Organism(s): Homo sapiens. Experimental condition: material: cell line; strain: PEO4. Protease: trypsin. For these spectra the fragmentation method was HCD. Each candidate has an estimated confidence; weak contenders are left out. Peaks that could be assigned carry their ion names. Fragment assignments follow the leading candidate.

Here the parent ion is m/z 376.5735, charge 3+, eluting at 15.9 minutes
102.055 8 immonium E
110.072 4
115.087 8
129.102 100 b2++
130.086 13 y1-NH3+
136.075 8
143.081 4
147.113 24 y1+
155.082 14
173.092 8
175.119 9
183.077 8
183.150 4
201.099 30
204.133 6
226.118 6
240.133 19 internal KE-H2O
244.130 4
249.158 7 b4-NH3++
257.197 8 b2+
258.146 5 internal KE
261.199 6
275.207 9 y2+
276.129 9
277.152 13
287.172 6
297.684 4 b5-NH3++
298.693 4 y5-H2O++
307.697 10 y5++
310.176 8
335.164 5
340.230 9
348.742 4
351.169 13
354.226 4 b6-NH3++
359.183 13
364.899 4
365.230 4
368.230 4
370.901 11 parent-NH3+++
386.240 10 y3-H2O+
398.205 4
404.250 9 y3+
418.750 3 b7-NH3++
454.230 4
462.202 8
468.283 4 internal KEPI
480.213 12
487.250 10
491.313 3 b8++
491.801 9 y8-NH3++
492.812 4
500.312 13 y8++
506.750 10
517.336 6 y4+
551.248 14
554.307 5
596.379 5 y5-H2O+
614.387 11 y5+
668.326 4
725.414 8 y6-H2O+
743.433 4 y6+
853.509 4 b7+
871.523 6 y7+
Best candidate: KKKEPIEKK
Match confidence: 99%
Chemical formula: C51H94N14O14
Calculated monoisotopic mass: 1126.7074 Da
Precursor error: -7.7 ppm
Matched intensity: 53%
From protein: Nucleolar RNA helicase 2 (DDX21, Q9NR30)
Protein positions: 97-105
Observed mass: 1126.699 Da